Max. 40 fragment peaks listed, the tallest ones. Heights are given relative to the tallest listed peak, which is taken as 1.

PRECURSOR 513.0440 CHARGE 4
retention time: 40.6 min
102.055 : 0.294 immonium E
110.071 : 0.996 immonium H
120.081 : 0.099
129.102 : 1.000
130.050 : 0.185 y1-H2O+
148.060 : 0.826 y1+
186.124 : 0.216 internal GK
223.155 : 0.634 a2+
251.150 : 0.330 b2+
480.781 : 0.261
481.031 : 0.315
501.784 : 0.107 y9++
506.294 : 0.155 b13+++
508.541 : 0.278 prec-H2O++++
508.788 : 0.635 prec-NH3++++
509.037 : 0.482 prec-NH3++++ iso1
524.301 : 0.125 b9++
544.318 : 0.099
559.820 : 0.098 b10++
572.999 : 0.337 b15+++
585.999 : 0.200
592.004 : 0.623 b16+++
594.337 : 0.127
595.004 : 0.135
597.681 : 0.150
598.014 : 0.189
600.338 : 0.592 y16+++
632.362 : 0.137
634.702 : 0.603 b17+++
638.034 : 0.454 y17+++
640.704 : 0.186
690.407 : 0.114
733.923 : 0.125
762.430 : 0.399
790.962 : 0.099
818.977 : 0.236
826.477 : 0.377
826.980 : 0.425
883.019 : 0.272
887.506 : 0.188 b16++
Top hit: HIAVREVLEALREISGKE
Reliability: probable, 90%
Formula: C89H153N27O28
Calculated monoisotopic mass: 2048.1378 Da
Bonds covered: 8 of 17
Protein match: Lipid A biosynthesis acyltransferase (Amuc_1541, B2ULH5)
Organism: Akkermansia muciniphila

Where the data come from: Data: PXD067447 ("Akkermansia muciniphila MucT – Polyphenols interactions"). Sampled organism(s): Akkermansia muciniphila ATCC BAA-835. The study examines how the gut bacterium Akkermansia muciniphila MucT adapts at the proteome level to dietary proanthocyanidins, with attention to iron acquisition and xenosiderophore uptake. Cultures were grown in basal medium with cranberry PACs, grape skin PACs, urolithin A or a vehicle control, in triplicate, and harvested after 12 and 21 hours. The sample: strain: MucT (ATCC BAA-835); material: cells; medium: basal medium; treatment: vehicle control; time: 21 h. The proteins underwent trypsin digestion. Run on Orbitrap Exploris 480, fragmented with HCD.